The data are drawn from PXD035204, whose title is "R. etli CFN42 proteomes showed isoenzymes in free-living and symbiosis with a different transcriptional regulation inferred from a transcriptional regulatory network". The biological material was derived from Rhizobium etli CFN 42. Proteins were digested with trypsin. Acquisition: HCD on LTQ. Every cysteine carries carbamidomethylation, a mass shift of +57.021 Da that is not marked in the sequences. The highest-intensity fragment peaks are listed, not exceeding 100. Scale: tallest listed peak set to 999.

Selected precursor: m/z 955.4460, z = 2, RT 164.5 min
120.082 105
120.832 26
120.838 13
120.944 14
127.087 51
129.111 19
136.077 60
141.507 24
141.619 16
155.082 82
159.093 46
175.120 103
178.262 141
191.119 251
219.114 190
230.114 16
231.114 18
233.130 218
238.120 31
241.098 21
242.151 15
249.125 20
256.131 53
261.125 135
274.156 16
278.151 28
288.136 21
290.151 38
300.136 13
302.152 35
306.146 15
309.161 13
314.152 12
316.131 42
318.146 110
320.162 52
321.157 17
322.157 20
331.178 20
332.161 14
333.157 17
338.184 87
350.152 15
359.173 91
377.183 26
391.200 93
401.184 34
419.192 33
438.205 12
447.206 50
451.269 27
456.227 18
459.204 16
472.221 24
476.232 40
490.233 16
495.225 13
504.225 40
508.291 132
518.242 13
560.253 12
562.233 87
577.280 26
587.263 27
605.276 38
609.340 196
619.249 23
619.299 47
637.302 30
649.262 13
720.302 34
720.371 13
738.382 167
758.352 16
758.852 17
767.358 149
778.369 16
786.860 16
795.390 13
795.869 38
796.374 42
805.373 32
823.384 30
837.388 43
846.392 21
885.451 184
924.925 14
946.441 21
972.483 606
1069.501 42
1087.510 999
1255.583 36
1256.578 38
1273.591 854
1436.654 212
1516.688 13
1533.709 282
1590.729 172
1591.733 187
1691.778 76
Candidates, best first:
1) AFTGPYWDSFETGLYR | 0.99
Elemental formula: C91H120N20O26
Calculated monoisotopic mass: 1908.8683 Da
Precursor mass error: +4.8 ppm
Intensity explained: 87%
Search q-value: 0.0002
From protein: Peptide methionine sulfoxide reductase MsrB (msrB, Q2KAT4)
Location: 37-52
Taxon: Rhizobium etli
Marked peaks: 175.120: y1, 338.184: y2, 451.269: y3, 508.291: y4, 609.340: y5, 738.382: y6, 885.451: y7, 972.483: y8, 1087.510: y9, 1273.591: y10, 1436.654: y11, 1533.709: y12, 767.358: y12²⁺, 1590.729: y13, 795.869: y13²⁺, 1691.778: y14, 846.392: y14²⁺, 219.114: b2, 320.162: b3, 377.183: b4, 637.302: b6, 823.384: b7, 321.157: y2-NH3, 720.371: y6-H2O, 1069.501: y9-H2O, 1255.583: y10-H2O, 1516.688: y12-NH3, 758.352: y12-H2O²⁺, 786.860: y13-H2O²⁺, 837.388: y14-H2O²⁺, 302.152: b3-H2O, 359.173: b4-H2O, 456.227: b5-H2O, 805.373: b7-H2O, 191.119: a2, 795.390: a7, 946.441: precursor-H2O²⁺, 127.087: internal GP-CO, 155.082: internal GP, 231.114: internal FT-H2O, 233.130: internal PY-CO, 238.120: internal TGP-H2O, 249.125: internal FT, 256.131: internal TGP, 261.125: internal PY, 288.136: internal FTG-H2O, 306.146: internal FTG, 318.146: internal GPY, 322.157: internal YW-CO, 350.152: internal YW, 419.192: internal TGPY, 447.206: internal PYW, 504.225: internal GPYW, 562.233: internal PYWD, 649.262: internal PYWDS, 120.082: F immonium, 136.077: Y immonium, 159.093: W immonium, 758.852: y12-H2O²⁺+i, 796.374: y13²⁺+i, 1256.578: y10-H2O+i, 1591.733: y13+i